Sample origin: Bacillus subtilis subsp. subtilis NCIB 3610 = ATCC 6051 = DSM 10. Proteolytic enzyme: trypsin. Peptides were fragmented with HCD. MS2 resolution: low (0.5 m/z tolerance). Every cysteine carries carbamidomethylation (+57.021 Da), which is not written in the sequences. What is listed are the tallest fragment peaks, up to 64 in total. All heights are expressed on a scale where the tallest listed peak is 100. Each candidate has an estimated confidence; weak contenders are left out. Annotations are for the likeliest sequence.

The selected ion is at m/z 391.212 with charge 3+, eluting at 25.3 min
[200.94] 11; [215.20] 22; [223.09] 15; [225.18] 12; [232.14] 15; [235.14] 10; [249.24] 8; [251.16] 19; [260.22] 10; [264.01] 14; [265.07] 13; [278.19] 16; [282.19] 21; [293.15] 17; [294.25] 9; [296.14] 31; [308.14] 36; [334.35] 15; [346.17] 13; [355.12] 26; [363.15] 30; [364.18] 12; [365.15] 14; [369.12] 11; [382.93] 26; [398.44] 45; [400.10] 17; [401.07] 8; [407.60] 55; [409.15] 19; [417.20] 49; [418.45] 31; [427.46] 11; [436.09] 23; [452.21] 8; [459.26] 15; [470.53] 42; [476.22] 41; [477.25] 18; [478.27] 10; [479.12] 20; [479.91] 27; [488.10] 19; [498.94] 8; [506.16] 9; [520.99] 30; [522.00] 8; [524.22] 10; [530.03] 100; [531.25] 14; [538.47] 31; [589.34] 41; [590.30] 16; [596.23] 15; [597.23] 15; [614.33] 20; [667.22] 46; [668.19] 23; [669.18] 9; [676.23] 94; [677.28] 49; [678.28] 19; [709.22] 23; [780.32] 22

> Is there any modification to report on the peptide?
None.

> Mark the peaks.
* 232.14 = y2 +GR
* 363.15 = y3 +M
* 476.22 = y4 +I
* 589.34 = y5 +I
* 676.23 = y6 +S
* 407.60 = y7++ +H
* 530.03 = y10++ +TSG
* 215.20 = b2 +IT
* 346.17 = y3-NH3
* 459.26 = y4-NH3
* 477.25 = y4 isotope
* 590.30 = y5 isotope
* 677.28 = y6 isotope

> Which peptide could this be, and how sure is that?
ITSGHSIIMGR
Estimated confidence: 99%

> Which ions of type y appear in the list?
y2, y3, y4, y5, y6, y7 and y10.